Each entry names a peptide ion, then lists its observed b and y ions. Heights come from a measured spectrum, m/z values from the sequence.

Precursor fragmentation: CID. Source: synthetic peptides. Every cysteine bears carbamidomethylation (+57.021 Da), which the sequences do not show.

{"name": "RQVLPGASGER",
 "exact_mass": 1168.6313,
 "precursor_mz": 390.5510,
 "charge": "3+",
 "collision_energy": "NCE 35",
 "moz": [143.087,152.584,175.119,181.095,192.621,224.611,249.163,260.130,285.167,288.640,297.690,304.162,326.200,337.167,361.183,361.719,384.235,393.709,405.235,443.243,448.215,497.319,498.267,507.272,519.252,576.274,594.372,651.394,673.326,722.431,786.410,809.463,866.484],
 "intensity": [4.3,0.2,4.6,0.5,1.3,5.5,31.5,3.4,2.9,7.3,7.8,2.8,4.2,100.0,12.0,30.5,65.8,0.1,20.0,0.6,20.5,65.9,22.1,2.2,8.1,6.6,0.3,3.9,23.5,3.4,0.1,0.1,0.1],
 "annotation": ["b2^2","y2^2","y1","y3^2","b3^2","y4^2","b4^2","y5^2","b2","y6^2","b5^2","y2","b6^2","y7^2","y3","b7^2","b3","y8^2","b8^2","y9^2","y4","b4","b10^2","y10^2","y5","y6","b5","b6","y7","b7","y8","b8","b9"]}

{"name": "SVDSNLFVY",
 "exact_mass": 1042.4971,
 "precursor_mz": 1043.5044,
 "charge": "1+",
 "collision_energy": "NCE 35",
 "moz": [302.135,389.167,428.218,503.210,541.302,616.294,655.345,742.377,763.362,857.404,862.430],
 "intensity": [0.1,0.6,0.2,0.5,0.5,3.0,0.1,0.4,12.0,0.5,100.0],
 "annotation": ["b3","b4","y3","b5","y4","b6","y5","y6","b7","y7","b8"]}

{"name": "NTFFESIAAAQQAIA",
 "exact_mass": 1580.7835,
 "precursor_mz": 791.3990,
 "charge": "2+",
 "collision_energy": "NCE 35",
 "moz": [274.176,363.166,402.235,510.235,530.293,601.330,639.277,672.367,726.309,743.405,839.393,856.489,910.430,943.521,981.468,1052.505,1072.563,1180.563,1219.632,1308.622,1379.659],
 "intensity": [3.6,2.8,7.9,10.4,32.4,32.7,34.2,37.3,16.2,100.0,33.9,11.0,36.1,18.1,44.8,52.4,9.9,22.2,8.2,5.7,33.1],
 "annotation": ["y3","b3","y4","b4","y5","y6","b5","y7","b6","y8","b7","y9","b8","y10","b9","b10","y11","b11","y12","b12","b13"]}

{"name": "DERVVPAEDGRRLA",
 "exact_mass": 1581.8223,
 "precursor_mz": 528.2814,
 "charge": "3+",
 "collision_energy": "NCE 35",
 "moz": [180.124,201.093,203.139,245.077,258.174,286.685,300.161,344.198,348.687,359.240,384.206,401.178,408.720,444.238,448.727,492.765,500.246,506.241,515.341,542.299,572.363,591.833,599.315,612.802,687.390,690.853,696.367,734.405,747.395,767.405,816.432,887.469,896.447,984.522,1011.474,1068.496],
 "intensity": [0.1,0.6,0.6,1.2,0.3,100.0,0.6,25.3,2.6,1.9,2.4,2.1,0.7,0.5,2.3,12.0,4.7,1.8,0.3,5.2,1.0,9.5,8.3,1.2,0.3,0.8,0.2,0.1,0.4,4.7,0.1,0.1,19.7,0.1,23.3,0.1],
 "annotation": ["y3^2","b3^2","y2","b2","y4^2","y5^2","b5^2","y6^2","b6^2","y3","b7^2","b3","y7^2","y8^2","b8^2","y9^2","b4","b9^2","y4","y10^2","y5","y11^2","b5","b11^2","y6","b12^2","b6","y13^2","b13^2","b7","y7","y8","b8","y9","b9","b10"]}

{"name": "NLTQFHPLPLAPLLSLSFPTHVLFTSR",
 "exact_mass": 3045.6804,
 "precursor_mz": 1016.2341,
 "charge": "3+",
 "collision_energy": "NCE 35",
 "moz": [312.179,329.182,363.199,419.714,430.243,457.241,476.256,480.767,510.267,529.293,581.324,602.827,604.309,616.843,623.351,646.343,665.369,702.885,721.911,722.420,741.368,821.969,838.421,859.478,859.485,922.027,951.505,960.526,995.562,1044.088,1057.579,1094.612,1161.641,1163.141,1204.647,1222.197,1232.679,1291.679,1329.731,1393.276,1404.763,1442.815,1466.826,1491.795,1555.900,1604.880,1642.932,1717.964,1756.016,1815.016,1843.048,1886.053],
 "intensity": [0.3,0.5,1.8,0.1,2.4,0.7,0.3,0.8,6.0,9.3,0.8,9.2,3.0,1.7,13.2,3.9,3.7,2.6,4.0,17.5,11.3,2.9,0.9,6.4,6.4,5.0,5.7,5.6,0.5,0.2,100.0,0.6,4.2,8.0,32.5,31.7,23.7,46.7,1.2,0.2,8.3,2.7,0.2,16.0,2.1,2.9,4.2,1.2,1.0,5.5,0.8,0.7],
 "annotation": ["y5^2","b3","y3","b7^2","y7^2","b4","b8^2","y8^2","y4","y9^2","b10^2","y10^2","b5","b11^2","y5","y11^2","b12^2","y12^2","b13^2","y6","b6","b15^2","b7","y7","y15^2","b17^2","b8","y8","b18^2","b19^2","y9","b20^2","b10","b21^2","y10","y22^2","b11","y11","b12","b25^2","y12","b13","y26^2","y13","b14","y14","b15","y15","b16","y16","b17","y17"]}

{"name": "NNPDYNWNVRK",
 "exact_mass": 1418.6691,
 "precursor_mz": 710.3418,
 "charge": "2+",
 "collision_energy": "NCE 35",
 "moz": [229.093,303.214,326.146,351.706,402.282,408.727,441.173,490.259,516.325,547.773,596.299,604.236,637.289,653.320,702.405,718.279,816.448,904.358,979.511,1018.401,1094.538,1117.470,1191.591,1273.571,1305.633],
 "intensity": [3.2,2.7,0.5,0.2,1.4,0.3,2.0,8.5,4.7,0.9,100.0,1.6,1.6,11.8,46.3,0.3,8.7,1.2,17.8,0.3,3.8,1.6,26.3,2.1,0.2],
 "annotation": ["b2","y2","b3","y5^2","y3","y6^2","b4","y7^2","y4","y8^2","y9^2","b5","b10^2","y10^2","y5","b6","y6","b7","y7","b8","y8","b9","y9","b10","y10"]}

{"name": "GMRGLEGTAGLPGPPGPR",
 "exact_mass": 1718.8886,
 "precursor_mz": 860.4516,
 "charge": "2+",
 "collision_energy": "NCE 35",
 "moz": [272.172,329.193,345.170,402.192,424.243,426.246,437.216,459.761,510.285,515.276,522.269,523.299,570.795,580.320,599.306,603.317,644.318,659.859,677.373,688.370,696.359,701.340,766.421,773.396,790.457,802.388,831.941,847.478,873.425,918.516,930.446,1019.563,1043.530,1076.585,1140.583,1197.604,1205.627,1294.657,1318.711,1375.733,1448.731,1531.834,1545.784],
 "intensity": [2.9,2.0,11.7,4.4,2.5,3.6,4.3,0.9,7.5,9.6,1.0,13.6,3.3,7.1,5.3,3.7,56.5,7.5,74.7,7.5,7.9,7.7,27.9,16.7,8.7,10.0,36.4,28.3,7.1,17.2,14.1,14.6,47.5,100.0,3.6,22.2,21.3,10.1,5.3,32.5,6.4,1.4,8.8],
 "annotation": ["y2","y3","b3","b4","y9^2","y4","b9^2","y10^2","y11^2","b5","b11^2","y5","b12^2","y6","b13^2","y13^2","b6","y14^2","y7","y15^2","b15^2","b7","y16^2","b17^2","y8","b8","y17^2","y9","b9","y10","b10","y11","b11","y12","b12","b13","y13","b14","y14","y15","b16","y16","b17"]}

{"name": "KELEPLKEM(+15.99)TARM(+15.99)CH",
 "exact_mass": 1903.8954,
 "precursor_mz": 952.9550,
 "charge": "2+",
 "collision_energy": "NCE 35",
 "moz": [316.107,371.229,419.755,463.143,484.277,500.271,597.324,598.254,608.318,619.244,690.281,703.323,710.408,721.887,767.844,791.329,795.405,824.386,838.503,875.420,938.364,967.546,1067.407,1114.581,1195.502,1215.629,1286.666,1308.586,1405.639,1442.767,1534.681,1589.803,1647.765,1776.808],
 "intensity": [1.8,3.4,0.8,7.0,0.8,42.7,1.8,1.5,0.4,12.1,8.2,39.5,14.6,3.9,16.8,10.9,6.1,83.7,31.4,100.0,16.1,13.9,30.0,6.4,9.9,2.0,8.9,1.2,79.5,10.1,2.4,2.1,2.5,0.4],
 "annotation": ["y2","b3","b7^2","y3","b8^2","b4","b5","y9^2","b10^2","y4","y5","y11^2","b6","b12^2","y12^2","y6","b13^2","y13^2","b7","b14^2","y7","b8","y8","b9","y9","b10","b11","y10","y11","b12","y12","b13","y13","y14"]}

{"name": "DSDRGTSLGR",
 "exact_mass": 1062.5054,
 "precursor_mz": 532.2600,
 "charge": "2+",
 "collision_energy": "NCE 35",
 "moz": [175.119,203.066,232.140,266.112,267.156,316.635,318.093,345.224,360.151,373.717,431.230,432.257,445.204,474.194,474.746,590.326,632.263,719.295,746.427,832.380,861.454,889.401],
 "intensity": [2.9,0.5,1.5,0.2,0.1,0.4,0.2,1.7,0.5,36.4,5.0,2.7,0.9,4.1,100.0,8.6,1.5,2.2,0.5,3.8,0.4,4.8],
 "annotation": ["y1","b2","y2","b5^2","y5^2","b6^2","b3","y3","b7^2","y7^2","y8^2","y4","b9^2","b4","y9^2","y6","b6","b7","y7","b8","y8","b9"]}

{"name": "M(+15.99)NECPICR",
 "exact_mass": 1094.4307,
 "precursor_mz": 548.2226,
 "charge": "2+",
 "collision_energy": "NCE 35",
 "moz": [175.119,262.086,273.147,335.150,353.162,391.128,417.683,448.234,474.705,545.286,551.159,648.212,705.317,761.296,834.360,921.326,948.403],
 "intensity": [15.6,38.7,2.6,38.0,5.2,44.6,3.4,7.6,6.1,10.1,0.2,2.2,100.0,15.2,39.6,16.1,10.4],
 "annotation": ["y1","b2","y4^2","y2","y5^2","b3","y6^2","y3","y7^2","y4","b4","b5","y5","b6","y6","b7","y7"]}